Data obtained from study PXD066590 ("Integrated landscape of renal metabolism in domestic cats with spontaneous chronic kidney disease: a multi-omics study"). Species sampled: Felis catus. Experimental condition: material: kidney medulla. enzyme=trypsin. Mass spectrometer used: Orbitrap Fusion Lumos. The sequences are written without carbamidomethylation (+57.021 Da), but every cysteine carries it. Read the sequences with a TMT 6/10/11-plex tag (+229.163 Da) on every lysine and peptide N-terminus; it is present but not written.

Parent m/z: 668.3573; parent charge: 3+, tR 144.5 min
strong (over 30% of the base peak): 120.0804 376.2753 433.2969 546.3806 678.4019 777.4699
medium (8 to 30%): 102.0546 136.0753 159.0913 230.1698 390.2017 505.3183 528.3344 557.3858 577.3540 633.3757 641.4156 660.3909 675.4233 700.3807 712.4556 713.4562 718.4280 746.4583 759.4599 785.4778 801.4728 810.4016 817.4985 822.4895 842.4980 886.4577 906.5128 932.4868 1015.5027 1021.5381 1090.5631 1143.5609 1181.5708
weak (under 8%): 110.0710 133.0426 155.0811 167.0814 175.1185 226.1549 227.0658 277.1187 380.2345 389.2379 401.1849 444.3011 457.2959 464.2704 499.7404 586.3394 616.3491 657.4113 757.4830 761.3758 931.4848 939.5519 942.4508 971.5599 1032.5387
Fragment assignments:
376.28: y1 +K
433.30: y2 +G
546.38: y3 +L
675.42: y4 +E
822.49: y5 +F
464.27: b2 +SF
577.35: b3 +L
678.40: b4 +T
777.47: b5 +V
906.51: b6 +E
1021.54: b7 +D
1181.57: b8 +C
657.41: y4-H2O
660.39: b4-H2O
759.46: b5-H2O
277.12: FE internal
390.20: FEL internal
102.05: Imm-E
120.08: Imm-F
133.04: Imm-C(cam)
230.17: intact tag
Best hit: SFLTVEDCFELGK (prob. 99%)
Molecular formula: C85[13C]8H145N17[15N]2O27S
Error: +0.7 ppm
Explained intensity: 55%
Protein's organism: Felis catus
Observed mass: 2002.050 Da
Order not fixed by the main ion series: S1-F2
Likely interfering peptide: TLLPMPGVM[Oxidation]VGDIGK (3+), giving b2 444.30, b3 557.39, y5 718.43, b5 785.48, y6 817.50, b7 939.55